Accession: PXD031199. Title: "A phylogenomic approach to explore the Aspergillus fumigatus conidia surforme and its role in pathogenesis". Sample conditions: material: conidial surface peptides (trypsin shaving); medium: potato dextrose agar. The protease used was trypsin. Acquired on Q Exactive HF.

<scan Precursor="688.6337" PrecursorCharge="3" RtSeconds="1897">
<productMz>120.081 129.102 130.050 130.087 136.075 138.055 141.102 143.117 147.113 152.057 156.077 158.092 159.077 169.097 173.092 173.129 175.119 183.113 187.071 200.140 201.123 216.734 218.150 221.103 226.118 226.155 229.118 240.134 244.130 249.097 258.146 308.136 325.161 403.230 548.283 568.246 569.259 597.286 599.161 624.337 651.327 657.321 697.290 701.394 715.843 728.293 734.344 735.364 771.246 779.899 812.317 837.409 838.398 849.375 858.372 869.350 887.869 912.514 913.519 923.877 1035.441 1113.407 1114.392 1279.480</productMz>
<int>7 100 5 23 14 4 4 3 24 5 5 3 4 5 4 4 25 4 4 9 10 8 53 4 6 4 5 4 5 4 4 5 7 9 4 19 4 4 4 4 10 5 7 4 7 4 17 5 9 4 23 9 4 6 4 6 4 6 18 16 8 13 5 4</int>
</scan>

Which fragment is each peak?
y1	147.11
y2	218.15
b3	325.16
b5	568.25
b6	697.29
b7	812.32
b10	1113.41
b13^2	728.29
b16^2	923.88
y1-18	129.10
y1-17	130.09
y2-18	200.14
y2-17	201.12
b3-17	308.14
internal-RYID	548.28
imm(Y)	136.08

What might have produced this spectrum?
[Gln->pyro-Glu]-QGRQDEDGEDGERYIDAK [99%]

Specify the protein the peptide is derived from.
Uncharacterized protein C13G1.09 (CNMCM8927_000319, A0AAN6BLT9, Aspergillus lentulus), residues 41 to 58; the same sequence is also encoded elsewhere (other genes: 2).